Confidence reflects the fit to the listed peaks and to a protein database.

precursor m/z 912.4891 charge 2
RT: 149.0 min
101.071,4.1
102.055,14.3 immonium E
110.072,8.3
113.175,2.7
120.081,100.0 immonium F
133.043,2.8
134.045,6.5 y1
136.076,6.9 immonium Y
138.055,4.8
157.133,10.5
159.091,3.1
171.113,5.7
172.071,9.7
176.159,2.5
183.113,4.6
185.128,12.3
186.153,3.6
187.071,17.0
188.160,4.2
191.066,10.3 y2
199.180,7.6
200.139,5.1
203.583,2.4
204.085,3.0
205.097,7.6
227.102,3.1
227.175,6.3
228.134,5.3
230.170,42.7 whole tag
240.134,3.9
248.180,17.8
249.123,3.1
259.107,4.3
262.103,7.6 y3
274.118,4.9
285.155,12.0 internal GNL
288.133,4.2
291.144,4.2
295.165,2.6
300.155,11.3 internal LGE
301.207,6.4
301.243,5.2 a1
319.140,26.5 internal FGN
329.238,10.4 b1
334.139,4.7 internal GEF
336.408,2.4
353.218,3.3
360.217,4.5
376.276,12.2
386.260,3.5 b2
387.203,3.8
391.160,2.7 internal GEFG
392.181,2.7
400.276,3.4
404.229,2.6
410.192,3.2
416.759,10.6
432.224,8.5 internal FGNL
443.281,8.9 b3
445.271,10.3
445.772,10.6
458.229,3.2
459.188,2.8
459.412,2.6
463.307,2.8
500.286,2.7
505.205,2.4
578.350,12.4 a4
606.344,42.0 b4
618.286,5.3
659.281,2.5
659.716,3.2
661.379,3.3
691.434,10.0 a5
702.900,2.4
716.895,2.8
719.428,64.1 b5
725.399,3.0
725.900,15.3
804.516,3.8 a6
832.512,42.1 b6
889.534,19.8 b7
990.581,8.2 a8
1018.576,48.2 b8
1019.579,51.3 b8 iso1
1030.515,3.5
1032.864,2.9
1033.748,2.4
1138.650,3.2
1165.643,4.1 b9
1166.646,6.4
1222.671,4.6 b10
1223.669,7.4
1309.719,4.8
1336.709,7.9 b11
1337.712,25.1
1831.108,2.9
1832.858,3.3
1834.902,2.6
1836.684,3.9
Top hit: [TMT6plex]-VGGYILGEFGNLIAGD (99%)
Mass error: -1.7 ppm; Intensity explained: 61%; Cleavages seen: 14 of 15

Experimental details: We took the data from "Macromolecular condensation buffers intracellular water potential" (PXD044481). In terms of species, the sample is from Mus musculus. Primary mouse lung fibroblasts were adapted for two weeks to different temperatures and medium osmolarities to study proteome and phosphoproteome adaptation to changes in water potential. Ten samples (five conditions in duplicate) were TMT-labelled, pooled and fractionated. Conditions of this sample: material: primary lung fibroblasts; tmt channels: control, hypoosmotic, hyperosmotic, low temperature, high temperature (duplicates) mixed in one run. The digestion used trypsin. Setup: Q Exactive, HCD.